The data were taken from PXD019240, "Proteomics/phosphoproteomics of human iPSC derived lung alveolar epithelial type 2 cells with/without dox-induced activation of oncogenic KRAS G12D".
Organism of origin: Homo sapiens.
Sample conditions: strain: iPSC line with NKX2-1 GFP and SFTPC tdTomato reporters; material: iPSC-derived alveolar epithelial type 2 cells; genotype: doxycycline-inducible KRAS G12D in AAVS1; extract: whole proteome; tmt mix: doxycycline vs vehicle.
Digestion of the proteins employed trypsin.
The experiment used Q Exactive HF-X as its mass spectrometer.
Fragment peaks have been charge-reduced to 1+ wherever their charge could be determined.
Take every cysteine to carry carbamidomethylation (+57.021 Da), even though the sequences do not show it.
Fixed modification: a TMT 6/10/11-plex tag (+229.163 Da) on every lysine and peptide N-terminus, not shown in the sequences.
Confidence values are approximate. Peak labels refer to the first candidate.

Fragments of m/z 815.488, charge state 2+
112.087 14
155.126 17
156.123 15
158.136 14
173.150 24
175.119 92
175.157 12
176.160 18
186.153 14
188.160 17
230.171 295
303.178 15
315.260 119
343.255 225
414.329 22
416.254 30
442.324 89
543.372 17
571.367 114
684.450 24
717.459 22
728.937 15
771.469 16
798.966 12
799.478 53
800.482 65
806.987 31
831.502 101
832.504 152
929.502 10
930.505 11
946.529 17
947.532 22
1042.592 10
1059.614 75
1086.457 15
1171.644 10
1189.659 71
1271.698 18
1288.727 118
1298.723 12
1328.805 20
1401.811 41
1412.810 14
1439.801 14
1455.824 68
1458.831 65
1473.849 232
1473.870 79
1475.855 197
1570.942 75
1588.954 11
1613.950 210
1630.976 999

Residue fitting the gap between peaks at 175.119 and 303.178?
The difference is 128.059, which corresponds to glutamine (Q), residue mass 128.059.

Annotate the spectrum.
  175.119 y1 +R
  303.178 y2 +Q
  717.459 y4 +GK
  831.502 y5 +N
  416.254 y5++
  946.529 y6 +D
  1059.614 y7 +I
  343.255 b1 +L
  442.324 b2 +V
  571.367 b3 +E
  684.450 b4 +I
  799.478 b5 +D
  929.502 y6-NH3
  1042.592 y7-NH3
  315.260 a1
  414.329 a2
  543.372 a3
  112.087 imm(R-NH3)
  230.171 intact tag
  930.505 y6-NH3 iso1

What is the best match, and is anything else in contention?
LVEIDNGKQR
Reliability: 0.99